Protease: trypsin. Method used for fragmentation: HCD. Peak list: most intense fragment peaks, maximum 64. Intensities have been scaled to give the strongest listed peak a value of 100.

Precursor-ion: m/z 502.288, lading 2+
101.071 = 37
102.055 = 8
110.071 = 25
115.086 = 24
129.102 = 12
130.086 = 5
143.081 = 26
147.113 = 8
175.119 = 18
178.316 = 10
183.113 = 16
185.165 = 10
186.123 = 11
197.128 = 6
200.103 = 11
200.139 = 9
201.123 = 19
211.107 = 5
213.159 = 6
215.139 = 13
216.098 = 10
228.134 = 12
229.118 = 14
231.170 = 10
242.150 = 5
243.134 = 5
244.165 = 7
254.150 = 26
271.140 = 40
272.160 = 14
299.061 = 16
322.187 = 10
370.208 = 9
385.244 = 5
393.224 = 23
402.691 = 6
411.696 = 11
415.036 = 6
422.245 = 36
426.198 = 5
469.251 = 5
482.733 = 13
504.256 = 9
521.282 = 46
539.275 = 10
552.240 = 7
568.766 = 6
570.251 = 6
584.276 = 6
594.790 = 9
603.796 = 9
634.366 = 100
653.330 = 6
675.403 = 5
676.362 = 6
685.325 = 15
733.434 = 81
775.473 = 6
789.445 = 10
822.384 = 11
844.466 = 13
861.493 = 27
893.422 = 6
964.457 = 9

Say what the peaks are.
101.071: imm. Q, 115.086: a2, 143.081: b2, 175.119: y1, 185.165: internal VL-CO, 200.103: internal AQ, 200.139: internal QV-CO, 213.159: internal VL, 228.134: internal QV, 242.150: internal LQ, 271.140: b3, 322.187: y2, 370.208: b4, 393.224: y3, 504.256: y4-NH3, 521.282: y4, 634.366: y5, 733.434: y6, 844.466: y7-NH3, 861.493: y7

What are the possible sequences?
AAQVLQAFR, probability 0.99
Looks chimeric with: EVSQSGLVEIAAHTDANHK (4+), giving 147.113: y1, 229.118: b2, 469.251: y4, 584.276: y5, 685.325: y6, 822.384: y7, 893.422: y8, 964.457: y9